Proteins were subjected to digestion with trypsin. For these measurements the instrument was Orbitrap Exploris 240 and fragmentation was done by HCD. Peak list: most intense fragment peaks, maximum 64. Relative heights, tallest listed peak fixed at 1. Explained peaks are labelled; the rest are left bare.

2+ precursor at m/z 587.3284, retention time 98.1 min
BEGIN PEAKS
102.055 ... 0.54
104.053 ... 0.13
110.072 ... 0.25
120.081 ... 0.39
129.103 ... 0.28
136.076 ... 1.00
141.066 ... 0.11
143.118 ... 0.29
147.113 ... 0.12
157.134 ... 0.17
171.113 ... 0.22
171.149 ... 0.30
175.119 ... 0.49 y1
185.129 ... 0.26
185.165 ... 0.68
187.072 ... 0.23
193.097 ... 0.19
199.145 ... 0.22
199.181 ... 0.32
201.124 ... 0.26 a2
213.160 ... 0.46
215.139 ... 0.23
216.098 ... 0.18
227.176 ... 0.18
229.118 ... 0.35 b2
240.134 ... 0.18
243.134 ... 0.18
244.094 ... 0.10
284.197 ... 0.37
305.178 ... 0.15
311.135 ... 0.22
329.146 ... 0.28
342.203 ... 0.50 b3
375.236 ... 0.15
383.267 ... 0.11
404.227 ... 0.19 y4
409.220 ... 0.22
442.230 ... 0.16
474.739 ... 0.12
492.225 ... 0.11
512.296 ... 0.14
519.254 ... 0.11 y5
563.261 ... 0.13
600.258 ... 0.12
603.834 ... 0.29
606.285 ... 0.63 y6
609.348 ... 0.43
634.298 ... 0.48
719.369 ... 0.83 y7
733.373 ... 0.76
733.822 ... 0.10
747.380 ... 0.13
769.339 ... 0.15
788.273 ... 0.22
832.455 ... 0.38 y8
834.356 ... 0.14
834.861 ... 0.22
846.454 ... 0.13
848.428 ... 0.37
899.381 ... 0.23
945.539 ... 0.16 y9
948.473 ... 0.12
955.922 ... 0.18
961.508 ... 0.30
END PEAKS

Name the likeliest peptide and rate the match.
1) LDLLLSDAASR - near certain

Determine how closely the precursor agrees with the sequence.
The theoretical value, m/z 587.3273, yields a relative error of +1.8 ppm.

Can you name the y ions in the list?
y1, y4, y5, y6, y7, y8 and y9.

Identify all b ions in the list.
b2 and b3.